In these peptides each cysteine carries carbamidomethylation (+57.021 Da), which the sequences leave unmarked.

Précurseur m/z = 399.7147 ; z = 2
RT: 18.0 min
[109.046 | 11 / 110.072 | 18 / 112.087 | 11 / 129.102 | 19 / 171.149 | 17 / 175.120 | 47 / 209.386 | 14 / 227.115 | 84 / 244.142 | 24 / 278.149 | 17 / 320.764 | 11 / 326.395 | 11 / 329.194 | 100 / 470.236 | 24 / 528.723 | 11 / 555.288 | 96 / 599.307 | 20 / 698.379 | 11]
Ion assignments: 175.120 [y1 +R]; 329.194 [y3 +PG]; 555.288 [y5 +PE]; 278.149 [y5++]; 244.142 [b2 +SR]; 470.236 [b4 +PE]; 227.115 [b2-NH3]; 112.087 [imm. R-NH3]
Top candidate: SRPEPGR (confidence 0.90)
Bonds covered: 3 of 6
Organism: Homo sapiens
Precursor neutral mass: 797.415 Da

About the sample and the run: Sampled organism(s): Homo sapiens. Sample conditions: run type: fraction series; material: kidney cortex biopsy, pooled; fraction: gel slice 05. Peptides were produced with trypsin as the protease. Analysis was carried out on Q Exactive HF.